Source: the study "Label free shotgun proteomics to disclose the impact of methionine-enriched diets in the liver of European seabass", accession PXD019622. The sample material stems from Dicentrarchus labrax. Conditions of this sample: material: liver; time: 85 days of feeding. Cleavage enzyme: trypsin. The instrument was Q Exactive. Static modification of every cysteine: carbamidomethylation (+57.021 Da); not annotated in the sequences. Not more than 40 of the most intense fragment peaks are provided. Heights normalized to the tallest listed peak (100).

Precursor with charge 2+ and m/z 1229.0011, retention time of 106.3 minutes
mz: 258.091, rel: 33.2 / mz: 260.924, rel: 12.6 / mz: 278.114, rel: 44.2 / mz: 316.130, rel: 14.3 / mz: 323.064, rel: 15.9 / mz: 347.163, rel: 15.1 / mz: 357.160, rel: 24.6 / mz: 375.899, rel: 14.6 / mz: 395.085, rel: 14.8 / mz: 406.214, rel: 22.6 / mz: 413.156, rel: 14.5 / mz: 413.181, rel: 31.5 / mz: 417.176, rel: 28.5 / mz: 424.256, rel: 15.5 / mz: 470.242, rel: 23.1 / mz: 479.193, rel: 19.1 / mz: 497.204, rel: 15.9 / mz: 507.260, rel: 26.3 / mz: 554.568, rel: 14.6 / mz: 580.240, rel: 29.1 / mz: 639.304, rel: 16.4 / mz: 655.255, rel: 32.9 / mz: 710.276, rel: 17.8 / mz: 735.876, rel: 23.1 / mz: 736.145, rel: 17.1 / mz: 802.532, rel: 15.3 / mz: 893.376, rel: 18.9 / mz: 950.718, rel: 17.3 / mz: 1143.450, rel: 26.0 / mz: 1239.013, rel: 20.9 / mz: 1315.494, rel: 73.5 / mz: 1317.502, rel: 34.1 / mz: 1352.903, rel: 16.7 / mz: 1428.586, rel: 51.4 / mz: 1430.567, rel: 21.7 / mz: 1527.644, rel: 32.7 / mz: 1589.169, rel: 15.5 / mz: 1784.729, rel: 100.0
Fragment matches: PC internal (258.09) | b3 (278.11) | PCV internal (357.16) | y3 (406.21) | PCVL internal (470.24) | y4 (507.26) | b6-H2O (655.26) | y9 (1143.45) | y11 (1315.49) | y12 (1428.59) | y13 (1527.64) | y15 (1784.73)
Ranking:
* GGYYMTPCVLGDCTDEMTCVK 90%
Modified residues: only the fixed ones; Calculated mass: 2455.9827 Da; Precursor error: +2.0 ppm; Order not fixed by the main ion series: G1-Y3, Y4-T6, P7-C8, G11-D12, C13-M17, C19-K21